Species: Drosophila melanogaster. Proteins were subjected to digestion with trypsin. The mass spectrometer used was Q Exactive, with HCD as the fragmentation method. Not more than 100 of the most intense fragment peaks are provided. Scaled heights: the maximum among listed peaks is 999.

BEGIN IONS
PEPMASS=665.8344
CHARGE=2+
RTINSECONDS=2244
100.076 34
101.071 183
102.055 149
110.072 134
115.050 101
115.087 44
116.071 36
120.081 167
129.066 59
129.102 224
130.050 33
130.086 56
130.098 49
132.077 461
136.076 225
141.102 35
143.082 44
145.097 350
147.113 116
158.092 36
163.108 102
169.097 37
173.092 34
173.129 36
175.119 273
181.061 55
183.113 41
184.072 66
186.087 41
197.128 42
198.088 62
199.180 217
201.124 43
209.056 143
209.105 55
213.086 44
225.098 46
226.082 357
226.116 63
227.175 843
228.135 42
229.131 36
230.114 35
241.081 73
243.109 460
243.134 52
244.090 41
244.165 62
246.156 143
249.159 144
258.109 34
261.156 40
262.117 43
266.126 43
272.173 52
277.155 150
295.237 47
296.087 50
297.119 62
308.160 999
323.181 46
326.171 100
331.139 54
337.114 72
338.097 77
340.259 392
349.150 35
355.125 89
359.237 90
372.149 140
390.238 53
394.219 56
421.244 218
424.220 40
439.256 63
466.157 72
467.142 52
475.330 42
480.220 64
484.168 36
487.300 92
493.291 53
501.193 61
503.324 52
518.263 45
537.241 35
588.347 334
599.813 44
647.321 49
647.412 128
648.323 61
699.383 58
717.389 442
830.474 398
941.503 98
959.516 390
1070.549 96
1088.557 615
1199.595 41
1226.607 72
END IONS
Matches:
1) NQEELETQIAR 99%
Chemical formula: C54H91N17O22
Calculated monoisotopic mass: 1329.6525 Da
Backbone bonds with an ion: 9 of 10
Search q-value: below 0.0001
From protein: Slo-interacting protein 1 (Slip1, Q8MR31)
Taxon: Drosophila melanogaster
Peak identities: 101.07 is imm Q, 102.06 is imm E, 158.09 is y1-17, 175.12 is y1, 225.10 is b2-18, 226.08 is b2-17, 229.13 is y2-17, 243.11 is b2, 246.16 is y2, 355.13 is b3-17, 359.24 is y3, 372.15 is b3, 484.17 is b4-17, 487.30 is y4, 501.19 is b4, 588.35 is y5, 599.81 is y10-18^2, 699.38 is y6-18, 717.39 is y6, 830.47 is y7, 941.50 is y8-18, 959.52 is y8, 1070.55 is y9-18, 1088.56 is y9, 1199.60 is y10-17